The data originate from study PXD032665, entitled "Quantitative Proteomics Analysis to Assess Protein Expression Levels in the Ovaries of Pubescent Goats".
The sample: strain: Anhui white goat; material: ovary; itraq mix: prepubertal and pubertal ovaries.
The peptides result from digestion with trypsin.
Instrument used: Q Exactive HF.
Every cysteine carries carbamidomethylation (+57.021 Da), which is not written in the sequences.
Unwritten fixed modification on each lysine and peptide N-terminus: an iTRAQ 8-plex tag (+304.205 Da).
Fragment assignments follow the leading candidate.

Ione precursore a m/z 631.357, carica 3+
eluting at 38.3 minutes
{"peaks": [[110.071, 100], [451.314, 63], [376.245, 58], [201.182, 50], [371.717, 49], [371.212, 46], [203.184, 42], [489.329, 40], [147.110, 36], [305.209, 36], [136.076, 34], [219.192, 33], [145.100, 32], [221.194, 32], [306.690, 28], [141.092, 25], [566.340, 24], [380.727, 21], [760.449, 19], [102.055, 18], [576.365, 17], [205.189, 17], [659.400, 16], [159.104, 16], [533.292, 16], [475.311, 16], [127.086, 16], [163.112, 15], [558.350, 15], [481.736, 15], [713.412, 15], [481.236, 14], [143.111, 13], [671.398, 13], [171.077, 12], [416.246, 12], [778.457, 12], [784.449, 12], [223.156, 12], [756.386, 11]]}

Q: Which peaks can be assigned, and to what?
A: y1 +K at 451.314, y2 +D at 566.340, y3 +F at 713.412, y4 +A at 784.449, b1 +A at 376.245, b2 +L at 489.329, b3 +S at 576.365, b5 +TT at 778.457, b3-18 at 558.350, b4-18 at 659.400, b5-18 at 760.449, tag ion at 305.209

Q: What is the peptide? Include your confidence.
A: ALSTTASTAAFDK 99%

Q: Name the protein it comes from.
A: Selenocysteine-specific elongation factor (EEFSEC, A0A452FKK8), residues 26 to 38.